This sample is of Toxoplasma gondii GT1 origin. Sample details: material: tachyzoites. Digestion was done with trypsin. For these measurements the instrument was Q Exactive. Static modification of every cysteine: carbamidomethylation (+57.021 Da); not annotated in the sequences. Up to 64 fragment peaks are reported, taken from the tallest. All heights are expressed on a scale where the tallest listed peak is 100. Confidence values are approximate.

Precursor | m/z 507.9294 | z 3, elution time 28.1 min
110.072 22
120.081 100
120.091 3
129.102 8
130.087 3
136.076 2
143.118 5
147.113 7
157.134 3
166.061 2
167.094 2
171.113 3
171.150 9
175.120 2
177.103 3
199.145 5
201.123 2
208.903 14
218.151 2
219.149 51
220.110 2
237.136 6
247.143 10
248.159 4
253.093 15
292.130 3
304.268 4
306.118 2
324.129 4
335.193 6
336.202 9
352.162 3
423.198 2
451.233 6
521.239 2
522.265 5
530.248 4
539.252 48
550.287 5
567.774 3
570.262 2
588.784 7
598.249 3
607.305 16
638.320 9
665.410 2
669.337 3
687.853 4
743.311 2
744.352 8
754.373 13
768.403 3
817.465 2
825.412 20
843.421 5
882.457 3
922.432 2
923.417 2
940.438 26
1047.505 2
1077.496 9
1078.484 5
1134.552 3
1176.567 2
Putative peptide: FVVVHDAFGSQSTK
Match probability: 99%
Modifications: none; Intensity explained: 82%; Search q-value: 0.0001; From protein: Eukaryotic translation initiation factor 3 subunit I (TGGT1_289830, A0A125YIM0); Species: Toxoplasma gondii
What each peak is: y1 +K at 147.11; y2 +T at 248.16; y3 +S at 335.19; y5 +SQ at 550.29; y6 +G at 607.31; y7 +F at 754.37; y8 +A at 825.41; y9 +D at 940.44; y10 +H at 1077.50; y10(2+) at 539.25; y11 +V at 1176.57; y11(2+) at 588.78; y12(2+) +V at 638.32; y13(2+) +V at 687.85; b2 +FV at 247.14; b7 at 768.40; y1-18 at 129.10; y1-17 at 130.09; y9-18 at 922.43; y9-17 at 923.42; y10-18(2+) at 530.25; a2 at 219.15; int VV-28 at 171.15; int VV at 199.15; int VH at 237.14; int HD at 253.09; int FGS at 292.13; int HDA at 324.13; int VVH at 336.20; int VHD at 352.16; int VHDA at 423.20; int VVHD at 451.23; Imm-H at 110.07; Imm-F at 120.08